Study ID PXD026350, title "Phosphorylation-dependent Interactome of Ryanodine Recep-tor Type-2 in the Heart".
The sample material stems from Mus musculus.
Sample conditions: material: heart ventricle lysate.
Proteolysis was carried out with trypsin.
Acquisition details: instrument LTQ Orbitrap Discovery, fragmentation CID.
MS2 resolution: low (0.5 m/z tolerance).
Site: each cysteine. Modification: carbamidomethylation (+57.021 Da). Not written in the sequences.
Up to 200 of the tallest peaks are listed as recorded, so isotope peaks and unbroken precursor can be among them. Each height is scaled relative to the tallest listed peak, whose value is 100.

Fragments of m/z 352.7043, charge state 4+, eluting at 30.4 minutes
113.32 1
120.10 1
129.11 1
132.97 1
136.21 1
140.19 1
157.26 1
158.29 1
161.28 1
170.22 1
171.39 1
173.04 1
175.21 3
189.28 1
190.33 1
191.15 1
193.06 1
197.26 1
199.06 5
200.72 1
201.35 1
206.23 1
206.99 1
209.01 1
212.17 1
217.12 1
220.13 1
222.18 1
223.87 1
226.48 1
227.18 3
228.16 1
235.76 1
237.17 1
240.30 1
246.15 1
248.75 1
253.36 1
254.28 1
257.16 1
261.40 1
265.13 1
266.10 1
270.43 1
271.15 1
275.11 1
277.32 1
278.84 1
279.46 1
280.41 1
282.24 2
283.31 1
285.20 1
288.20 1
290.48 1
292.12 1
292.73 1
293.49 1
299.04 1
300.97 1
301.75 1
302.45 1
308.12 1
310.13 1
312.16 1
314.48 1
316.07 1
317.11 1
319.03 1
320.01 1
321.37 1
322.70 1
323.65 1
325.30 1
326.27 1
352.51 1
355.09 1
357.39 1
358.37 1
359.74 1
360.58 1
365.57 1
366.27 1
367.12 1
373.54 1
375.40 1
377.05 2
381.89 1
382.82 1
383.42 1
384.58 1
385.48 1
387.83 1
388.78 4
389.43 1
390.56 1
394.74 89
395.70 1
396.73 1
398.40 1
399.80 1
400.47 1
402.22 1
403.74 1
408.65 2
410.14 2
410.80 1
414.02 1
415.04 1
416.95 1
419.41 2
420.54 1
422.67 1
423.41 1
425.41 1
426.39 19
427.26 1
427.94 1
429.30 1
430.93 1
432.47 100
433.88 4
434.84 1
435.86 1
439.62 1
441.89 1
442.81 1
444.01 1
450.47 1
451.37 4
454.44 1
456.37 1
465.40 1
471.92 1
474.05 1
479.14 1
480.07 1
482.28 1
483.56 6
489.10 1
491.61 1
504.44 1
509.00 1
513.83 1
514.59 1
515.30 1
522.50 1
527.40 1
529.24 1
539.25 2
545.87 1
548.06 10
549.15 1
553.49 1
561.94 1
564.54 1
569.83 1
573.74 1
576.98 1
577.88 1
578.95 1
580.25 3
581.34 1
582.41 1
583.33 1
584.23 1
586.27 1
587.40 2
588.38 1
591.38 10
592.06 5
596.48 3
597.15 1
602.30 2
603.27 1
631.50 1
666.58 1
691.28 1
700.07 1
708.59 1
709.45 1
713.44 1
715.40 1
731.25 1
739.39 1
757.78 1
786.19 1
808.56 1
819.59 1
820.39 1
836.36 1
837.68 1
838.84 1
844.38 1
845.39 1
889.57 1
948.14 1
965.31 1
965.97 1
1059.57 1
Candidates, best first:
#1 LLSEKEKEIYR	confident, 99%
Mods: none
Chemical formula: C63H106N16O20
Theoretical neutral mass: 1406.7769 Da
Precursor error: +7.9 ppm
From protein: Ryanodine receptor 2 (Ryr2, E9Q401)
Residues: 2761-2771
Protein's organism: Mus musculus
Order taken from the database: K5-K7, I9-Y10
Matched peaks:
m/z 175.21: y1
m/z 199.06: a2
m/z 227.18: b2
m/z 394.74: y9+++
m/z 410.14: y6-H2O++
m/z 426.39: y10-H2O+++ or b4-NH3
m/z 432.47: y10+++
m/z 451.37: y3
m/z 483.56: y7++
m/z 548.06: y8++
m/z 580.25: y4
m/z 581.34: y4 iso1
m/z 591.38: y9++